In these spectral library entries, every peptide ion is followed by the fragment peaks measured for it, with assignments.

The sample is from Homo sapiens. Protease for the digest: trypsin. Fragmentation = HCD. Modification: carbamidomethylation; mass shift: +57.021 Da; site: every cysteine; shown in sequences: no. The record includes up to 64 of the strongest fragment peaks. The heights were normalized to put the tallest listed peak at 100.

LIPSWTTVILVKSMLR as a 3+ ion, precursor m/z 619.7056
129.103; 14
130.066; 7
132.081; 5
139.087; 3
157.097; 22 "internal-PS-CO"
159.092; 32 "imm(W)"
167.082; 4 "internal-PS-H2O"
173.129; 3 "internal-TV-CO"
175.120; 15 "y1"
185.092; 27 "internal-PS"
185.165; 3
186.124; 3
187.086; 4
199.181; 100 "a2"
201.124; 4 "internal-TV"
227.176; 21 "b2"
228.175; 3
246.125; 6 "internal-SW-CO"
274.119; 8 "internal-SW"
284.009; 3
284.161; 7 "internal-TTV-H2O"
288.134; 3 "internal-WT"
288.202; 3 "y2"
302.172; 3 "internal-TTV"
314.208; 2 "internal-TVI"
353.161; 15 "internal-PSW-H2O"
371.172; 11 "internal-PSW"
415.254; 3 "y7-NH3^2"
419.245; 6 "y3"
440.191; 4
454.210; 6
458.206; 4
470.243; 4
472.221; 4 "internal-PSWT"
480.309; 3 "y8^2"
488.260; 3 "y4-H2O"
506.277; 47 "y4"
537.247; 6
539.258; 4
555.256; 8
557.271; 5
567.317; 2
568.320; 3
573.267; 3 "internal-PSWTT"
580.362; 2 "y10^2"
630.891; 5 "y11^2"
634.371; 41 "y5"
636.313; 5
654.324; 11
672.329; 9
715.424; 2 "y6-H2O"
716.417; 2 "y6-NH3"
723.930; 5 "y12^2"
733.440; 45 "y6"
735.438; 5
767.432; 10
767.945; 5
785.420; 6
815.969; 4 "y14^2"
846.524; 36 "y7"
959.609; 37 "y8"
1058.672; 10 "y9"
1159.726; 14 "y10"
1260.771; 8 "y11"
Assignment confidence: confident, 99%

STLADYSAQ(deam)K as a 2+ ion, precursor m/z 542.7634
185.129; 2 "internal-LA"
187.144; 6 "internal-TL-CO"
189.087; 17 "b2"
197.128; 2 "internal-TL-H2O"
202.904; 1
203.084; 2
215.138; 1 "internal-TL"
233.941; 1
239.139; 1
240.135; 2
246.181; 2
247.073; 1
256.165; 2
258.145; 7 "y2-H2O"
272.171; 20
276.155; 3 "y2"
281.081; 1
284.160; 27 "b3-H2O"
300.155; 3 "internal-LAD"
302.170; 2 "b3"
326.985; 1
328.799; 1
328.834; 1
347.193; 7 "y3"
373.209; 2 "b4"
419.159; 2
434.226; 12 "y4"
437.167; 2 "internal-ADYS"
439.173; 2
448.724; 3 "y8^2"
451.180; 2 "internal-YSAQ(deam)"
474.188; 2
480.197; 1
533.756; 6 "p-H2O^2"
597.288; 25 "y5"
598.299; 3
619.244; 2
637.245; 3
712.316; 46 "y6"
755.392; 3
783.351; 100 "y7"
896.435; 58 "y8"
Assignment confidence: confident, 99%

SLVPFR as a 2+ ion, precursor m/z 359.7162
120.082; 2 "imm(F)"
128.108; 2
158.093; 2 "y1-NH3"
173.129; 83 "a2"
175.120; 24 "y1"
185.166; 2
190.099; 1
201.124; 48 "b2"
210.125; 9
217.134; 5 "internal-PF-CO"
245.129; 3 "internal-PF"
253.142; 4
255.171; 2
259.660; 2 "y4^2"
262.156; 2
300.193; 1 "b3"
305.161; 4 "y2-NH3"
322.188; 5 "y2"
332.173; 2
401.231; 4 "y3-H2O"
402.215; 10 "y3-NH3"
419.242; 100 "y3"
500.299; 1 "y4-H2O"
501.284; 3 "y4-NH3"
518.311; 59 "y4"
631.395; 1 "y5"
Assignment confidence: confident, 99%

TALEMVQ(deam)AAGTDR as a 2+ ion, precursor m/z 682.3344
187.145; 3
201.087; 4 "internal-Q(deam)A"
201.123; 31 "internal-VQ(deam)-CO"
213.087; 5
215.139; 16 "internal-LE-CO"
229.117; 6 "internal-VQ(deam)"
231.116; 4 "internal-MV"
241.155; 4
243.134; 31 "internal-LE"
250.119; 4
261.090; 3 "internal-EM"
268.165; 4 "b3-H2O"
286.176; 25 "b3"
300.191; 6
314.173; 5 "internal-ALE"
328.383; 5
374.174; 11 "internal-LEM"
378.198; 3
387.220; 3 "a4"
415.171; 3
415.219; 25 "b4"
447.198; 5
448.213; 29 "y4"
505.262; 6
519.252; 30 "y5"
521.249; 4
528.250; 6 "b5-H2O"
546.261; 5 "b5"
559.791; 4
562.260; 7
572.346; 4
573.284; 5
590.289; 53 "y6"
618.339; 4
648.116; 4
673.330; 4 "p-H2O^2"
701.326; 4 "y7-H2O"
707.329; 5
719.332; 96 "y7"
797.329; 4
818.398; 93 "y8"
822.365; 7
845.358; 4
847.435; 3
848.452; 5
863.353; 5
899.517; 3
918.432; 4
921.431; 5
924.479; 4
949.438; 100 "y9"
962.427; 12
964.454; 4
977.885; 3
1060.461; 6
1063.467; 16
1065.122; 4
1078.484; 76 "y10"
1087.532; 5
1141.598; 20
1163.551; 6
1191.567; 26 "y11"
1392.146; 4
1395.641; 4
Assignment confidence: confident, 99%